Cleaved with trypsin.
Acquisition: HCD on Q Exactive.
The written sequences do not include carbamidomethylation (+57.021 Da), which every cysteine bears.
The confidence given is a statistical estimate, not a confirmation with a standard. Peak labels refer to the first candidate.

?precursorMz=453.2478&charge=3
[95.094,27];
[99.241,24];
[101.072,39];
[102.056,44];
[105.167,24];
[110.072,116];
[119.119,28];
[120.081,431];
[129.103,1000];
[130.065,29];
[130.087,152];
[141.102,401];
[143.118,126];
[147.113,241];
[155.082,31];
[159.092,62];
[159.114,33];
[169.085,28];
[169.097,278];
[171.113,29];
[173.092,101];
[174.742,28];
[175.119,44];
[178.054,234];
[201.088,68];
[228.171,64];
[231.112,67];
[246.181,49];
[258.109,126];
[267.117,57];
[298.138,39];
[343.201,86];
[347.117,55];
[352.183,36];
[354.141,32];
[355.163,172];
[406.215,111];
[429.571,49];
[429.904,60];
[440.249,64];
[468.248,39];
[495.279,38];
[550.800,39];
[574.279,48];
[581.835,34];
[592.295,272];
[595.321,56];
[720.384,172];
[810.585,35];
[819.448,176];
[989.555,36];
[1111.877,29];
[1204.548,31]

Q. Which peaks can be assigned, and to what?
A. [(102.056, "immonium E"), (129.103, "y1-H2O"), (130.087, "y1-NH3"), (141.102, "a2"), (147.113, "y1"), (159.092, "immonium W"), (169.097, "b2"), (228.171, "y2-H2O"), (246.181, "y2"), (258.109, "int AEG"), (298.138, "int PAE"), (352.183, "y5-NH3++"), (355.163, "int PAEG"), (406.215, "y3"), (429.571, "y11+++"), (429.904, "y11+++ M+1"), (468.248, "b9-NH3++"), (495.279, "y8++"), (550.800, "y9-H2O++"), (574.279, "y4-H2O"), (592.295, "y4"), (595.321, "y10++"), (720.384, "y5"), (819.448, "y6"), (989.555, "y8")]

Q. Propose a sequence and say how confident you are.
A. APAEGIVKWCVK
Probability: 0.99